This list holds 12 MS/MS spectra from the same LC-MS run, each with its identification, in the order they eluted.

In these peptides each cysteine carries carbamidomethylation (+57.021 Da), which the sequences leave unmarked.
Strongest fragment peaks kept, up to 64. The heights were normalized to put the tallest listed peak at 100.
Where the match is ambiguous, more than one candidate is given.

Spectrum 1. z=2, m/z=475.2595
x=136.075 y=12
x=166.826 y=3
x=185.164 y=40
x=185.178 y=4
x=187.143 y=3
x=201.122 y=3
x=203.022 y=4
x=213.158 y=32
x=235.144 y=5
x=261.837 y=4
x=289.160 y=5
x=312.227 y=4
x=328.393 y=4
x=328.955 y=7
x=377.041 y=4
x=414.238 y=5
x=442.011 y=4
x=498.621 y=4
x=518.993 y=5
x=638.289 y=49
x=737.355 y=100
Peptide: LVVYGENR
How sure: very likely
Runners-up: none close
Mass error: +1.6 ppm; Matched intensity: 80%; Residues the ladder does not order: L1-V2, Y4-E6, N7-R8
Marked peaks: {"136.075": "imm. Y", "185.164": "a2", "213.158": "b2", "289.160": "y2", "312.227": "b3", "638.289": "y5", "737.355": "y6"}

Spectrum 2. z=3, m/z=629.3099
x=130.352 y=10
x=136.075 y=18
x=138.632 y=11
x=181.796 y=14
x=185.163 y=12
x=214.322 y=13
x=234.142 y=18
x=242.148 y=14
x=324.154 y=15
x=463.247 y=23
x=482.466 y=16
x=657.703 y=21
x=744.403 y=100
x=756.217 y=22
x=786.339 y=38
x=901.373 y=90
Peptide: KVLQM[Oxidation]AGIQDCYTQSK
How sure: very likely
Runners-up: none close
Mass error: +0.3 ppm; Matched intensity: 69%; Residues the ladder does not order: K1-G7, I8-Q9, C11-Y12, T13-Q14, S15-K16
Marked peaks: {"136.075": "imm. Y", "234.142": "y2", "242.148": "internal LQ", "463.247": "y4", "744.403": "b7", "786.339": "y6", "901.373": "y7"}

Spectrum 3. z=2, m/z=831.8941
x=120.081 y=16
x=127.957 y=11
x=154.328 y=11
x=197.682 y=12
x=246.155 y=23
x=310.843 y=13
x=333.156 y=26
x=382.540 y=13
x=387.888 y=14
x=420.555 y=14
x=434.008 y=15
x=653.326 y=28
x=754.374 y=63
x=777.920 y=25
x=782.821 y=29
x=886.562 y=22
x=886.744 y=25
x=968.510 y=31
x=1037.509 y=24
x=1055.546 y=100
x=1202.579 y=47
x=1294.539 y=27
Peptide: FGQQM[Oxidation]STITTNYQK
How sure: very likely
Runners-up: none close
Mass error: +1.0 ppm; Matched intensity: 53%; Residues the ladder does not order: F1-Q3, T7-I8, T10-K14
Marked peaks: {"120.081": "imm. F", "333.156": "b3", "653.326": "y5", "754.374": "y6", "968.510": "y8", "1055.546": "y9", "1202.579": "y10"}

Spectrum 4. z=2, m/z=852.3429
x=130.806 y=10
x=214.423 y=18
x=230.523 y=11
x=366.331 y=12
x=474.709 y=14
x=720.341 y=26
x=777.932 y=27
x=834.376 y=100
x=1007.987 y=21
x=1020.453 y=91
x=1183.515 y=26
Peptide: STGDCYWNGAACVDK
How sure: very likely
Runners-up: none close
Mass error: -0.2 ppm; Matched intensity: 68%; Residues the ladder does not order: S1-C5, G9-K15
Marked peaks: {"720.341": "y7", "834.376": "y8", "1020.453": "y9", "1183.515": "y10"}

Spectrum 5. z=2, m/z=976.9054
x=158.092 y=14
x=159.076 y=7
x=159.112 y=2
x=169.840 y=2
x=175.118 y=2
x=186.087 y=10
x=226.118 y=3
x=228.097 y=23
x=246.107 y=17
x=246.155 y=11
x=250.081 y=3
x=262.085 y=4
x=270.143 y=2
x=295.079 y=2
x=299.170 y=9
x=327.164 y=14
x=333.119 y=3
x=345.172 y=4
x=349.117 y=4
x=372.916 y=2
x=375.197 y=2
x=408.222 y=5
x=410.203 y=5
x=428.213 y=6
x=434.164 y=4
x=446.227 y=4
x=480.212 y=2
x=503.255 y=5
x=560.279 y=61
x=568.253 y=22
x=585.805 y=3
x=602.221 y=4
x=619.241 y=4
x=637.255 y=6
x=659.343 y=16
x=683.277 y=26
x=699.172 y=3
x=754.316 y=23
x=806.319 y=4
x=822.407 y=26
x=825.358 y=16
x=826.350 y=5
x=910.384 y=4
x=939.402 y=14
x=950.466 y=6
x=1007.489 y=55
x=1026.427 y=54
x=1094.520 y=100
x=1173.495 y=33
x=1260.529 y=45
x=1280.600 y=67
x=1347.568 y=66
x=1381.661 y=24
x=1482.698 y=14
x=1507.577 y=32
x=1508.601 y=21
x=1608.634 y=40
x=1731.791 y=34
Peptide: TGSVTCSSFSNAADCNFK
How sure: near certain
Runners-up: none close
Mass error: -4.0 ppm; Matched intensity: 48%; Residues the ladder does not order: T1-G2, N16-K18
Marked peaks: {"158.092": "internal NA-28", "159.076": "b2", "186.087": "internal NA", "228.097": "b3-18", "246.107": "b3", "262.085": "internal TC", "327.164": "b4-18", "345.172": "b4", "349.117": "internal TCS", "408.222": "y3", "428.213": "b5-18", "446.227": "b5", "568.253": "y4", "683.277": "y5", "754.316": "y6", "825.358": "y7", "939.402": "y8", "1026.427": "y9", "1173.495": "y10", "1260.529": "y11", "1347.568": "y12", "1507.577": "y13", "1608.634": "y14"}

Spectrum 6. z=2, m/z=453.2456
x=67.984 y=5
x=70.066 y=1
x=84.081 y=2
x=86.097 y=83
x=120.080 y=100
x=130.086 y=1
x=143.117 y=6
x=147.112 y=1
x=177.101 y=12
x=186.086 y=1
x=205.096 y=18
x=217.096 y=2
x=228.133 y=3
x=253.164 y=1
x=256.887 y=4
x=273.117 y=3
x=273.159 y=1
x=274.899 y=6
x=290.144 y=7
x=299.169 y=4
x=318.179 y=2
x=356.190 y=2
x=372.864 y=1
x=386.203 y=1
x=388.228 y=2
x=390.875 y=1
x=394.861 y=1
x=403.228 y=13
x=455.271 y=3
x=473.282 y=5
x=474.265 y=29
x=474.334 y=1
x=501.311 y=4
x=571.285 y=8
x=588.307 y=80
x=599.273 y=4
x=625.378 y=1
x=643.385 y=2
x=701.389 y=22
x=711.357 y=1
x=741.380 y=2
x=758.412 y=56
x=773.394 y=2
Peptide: FGINAIRD
How sure: near certain
Runners-up: none close
Mass error: -0.0 ppm; Matched intensity: 89%; Residues the ladder does not order: R7-D8
Marked peaks: {"86.097": "imm. L/I", "120.080": "imm. F", "177.101": "a2", "186.086": "internal NA", "205.096": "b2", "228.133": "internal IN", "273.117": "y2-17", "290.144": "y2", "299.169": "internal INA", "318.179": "b3", "356.190": "internal GINA", "386.203": "y3-17", "403.228": "y3", "455.271": "internal NAIR", "474.265": "y4", "571.285": "y5-17", "588.307": "y5", "701.389": "y6", "741.380": "y7-17", "758.412": "y7"}

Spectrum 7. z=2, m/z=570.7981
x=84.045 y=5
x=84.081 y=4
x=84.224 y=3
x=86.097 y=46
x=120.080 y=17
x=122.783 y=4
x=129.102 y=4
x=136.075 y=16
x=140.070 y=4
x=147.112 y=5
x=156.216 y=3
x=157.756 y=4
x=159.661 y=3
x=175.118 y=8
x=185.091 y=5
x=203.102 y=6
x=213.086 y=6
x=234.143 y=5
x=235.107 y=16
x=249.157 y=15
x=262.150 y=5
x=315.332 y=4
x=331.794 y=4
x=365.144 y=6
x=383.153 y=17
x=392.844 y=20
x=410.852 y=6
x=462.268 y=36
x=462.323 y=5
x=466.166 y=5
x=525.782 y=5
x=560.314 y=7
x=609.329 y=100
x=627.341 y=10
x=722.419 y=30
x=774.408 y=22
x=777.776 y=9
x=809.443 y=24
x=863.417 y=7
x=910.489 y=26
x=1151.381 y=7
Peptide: ETTSLFSISR
How sure: near certain
Runners-up: none close
Mass error: -0.5 ppm; Matched intensity: 61%; Residues the ladder does not order: E1-T2, S7-I8
Marked peaks: {"84.045": "imm. E-18", "86.097": "imm. L/I", "120.080": "imm. F", "175.118": "y1", "203.102": "a2", "213.086": "b2-18", "235.107": "internal FS", "262.150": "y2", "462.268": "y4", "609.329": "y5", "722.419": "y6", "809.443": "y7", "910.489": "y8"}

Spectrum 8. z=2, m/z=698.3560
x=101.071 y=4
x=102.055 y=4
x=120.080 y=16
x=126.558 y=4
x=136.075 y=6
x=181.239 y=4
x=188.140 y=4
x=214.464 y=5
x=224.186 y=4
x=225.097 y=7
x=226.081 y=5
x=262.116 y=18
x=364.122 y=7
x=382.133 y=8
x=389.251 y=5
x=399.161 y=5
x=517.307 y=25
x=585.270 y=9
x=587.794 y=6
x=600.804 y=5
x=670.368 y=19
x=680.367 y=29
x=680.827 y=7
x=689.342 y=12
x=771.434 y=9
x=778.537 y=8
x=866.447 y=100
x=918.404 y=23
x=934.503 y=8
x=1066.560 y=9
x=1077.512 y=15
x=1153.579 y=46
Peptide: QNSSIWYGATLR
How sure: near certain
Runners-up: none close
Mass error: +2.3 ppm; Matched intensity: 64%; Residues the ladder does not order: Q1-N2, S4-I5, G8-A9, T10-R12
Marked peaks: {"101.071": "a1", "136.075": "imm. Y", "225.097": "b2-18", "226.081": "b2-17", "389.251": "y3", "399.161": "b4-18", "517.307": "y5", "680.367": "y6", "689.342": "precursor-18^2", "866.447": "y7", "918.404": "b8-18", "1066.560": "y9", "1153.579": "y10"}

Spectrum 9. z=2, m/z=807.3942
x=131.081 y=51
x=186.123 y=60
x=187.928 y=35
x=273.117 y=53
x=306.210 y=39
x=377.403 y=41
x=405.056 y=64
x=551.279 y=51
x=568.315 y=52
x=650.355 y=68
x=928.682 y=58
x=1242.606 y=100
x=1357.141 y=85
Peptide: SANVDNSYIVFGEAK
How sure: very likely
Runners-up: none close
Mass error: +0.3 ppm; Matched intensity: 43%; Residues the ladder does not order: S1-N3, D5-I9, F11-K15
Marked peaks: {"131.081": "a2", "273.117": "b3", "551.279": "y5", "650.355": "y6", "1242.606": "y11"}

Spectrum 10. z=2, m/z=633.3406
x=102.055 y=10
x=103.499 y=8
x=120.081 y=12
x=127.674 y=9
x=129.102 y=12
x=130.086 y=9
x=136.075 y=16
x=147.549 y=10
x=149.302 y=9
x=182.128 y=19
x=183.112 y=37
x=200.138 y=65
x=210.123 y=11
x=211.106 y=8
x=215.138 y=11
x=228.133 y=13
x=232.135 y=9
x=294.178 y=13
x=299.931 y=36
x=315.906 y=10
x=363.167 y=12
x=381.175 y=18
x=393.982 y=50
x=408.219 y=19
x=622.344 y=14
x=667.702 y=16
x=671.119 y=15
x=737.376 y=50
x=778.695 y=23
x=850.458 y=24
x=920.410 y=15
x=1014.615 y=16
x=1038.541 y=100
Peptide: QVSTLDLTNFK
How sure: near certain
Runners-up: none close
Mass error: +0.3 ppm; Matched intensity: 52%; Residues the ladder does not order: Q1-V2, S3-T4, L7-T8, F10-K11
Marked peaks: {"120.081": "imm. F", "129.102": "y1-18", "130.086": "y1-17", "200.138": "a2", "210.123": "b2-18", "211.106": "b2-17", "215.138": "internal TL", "228.133": "b2", "294.178": "y2", "408.219": "y3", "622.344": "y5", "737.376": "y6", "850.458": "y7", "1038.541": "y9"}

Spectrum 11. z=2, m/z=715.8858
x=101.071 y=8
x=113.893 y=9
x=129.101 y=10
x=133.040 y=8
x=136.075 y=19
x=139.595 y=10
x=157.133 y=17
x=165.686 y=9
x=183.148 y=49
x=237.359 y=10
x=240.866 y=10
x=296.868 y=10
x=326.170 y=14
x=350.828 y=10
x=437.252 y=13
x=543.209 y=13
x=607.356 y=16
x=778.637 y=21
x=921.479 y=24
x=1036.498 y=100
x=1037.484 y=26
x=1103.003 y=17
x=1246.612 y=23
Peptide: AIPLDANEGIYVR
How sure: very likely
Runners-up: none close
Mass error: +0.4 ppm; Matched intensity: 45%; Residues the ladder does not order: A1-L4, A6-E8, G9-I10, Y11-R13
Marked peaks: {"136.075": "imm. Y", "157.133": "a2", "326.170": "internal PLD", "437.252": "y3", "607.356": "y5", "921.479": "y8", "1036.498": "y9"}

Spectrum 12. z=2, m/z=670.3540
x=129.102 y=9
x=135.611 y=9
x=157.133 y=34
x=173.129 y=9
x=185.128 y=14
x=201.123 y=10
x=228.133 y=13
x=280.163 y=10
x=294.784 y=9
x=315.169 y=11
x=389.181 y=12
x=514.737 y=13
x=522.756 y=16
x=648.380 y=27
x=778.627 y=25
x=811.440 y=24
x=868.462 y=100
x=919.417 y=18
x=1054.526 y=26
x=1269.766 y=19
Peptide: ALTDAGYAGFVVR
How sure: very likely
Runners-up: none close
Mass error: +0.2 ppm; Matched intensity: 55%; Residues the ladder does not order: A1-L2, D4-A5, A8-R13
Marked peaks: {"157.133": "a2", "185.128": "b2", "648.380": "y6", "811.440": "y7", "868.462": "y8", "1054.526": "y10"}

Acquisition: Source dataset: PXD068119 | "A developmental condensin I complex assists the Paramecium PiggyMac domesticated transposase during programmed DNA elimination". Sample origin: Paramecium tetraurelia. The protease here was trypsin. Data were collected on timsTOF Pro 2.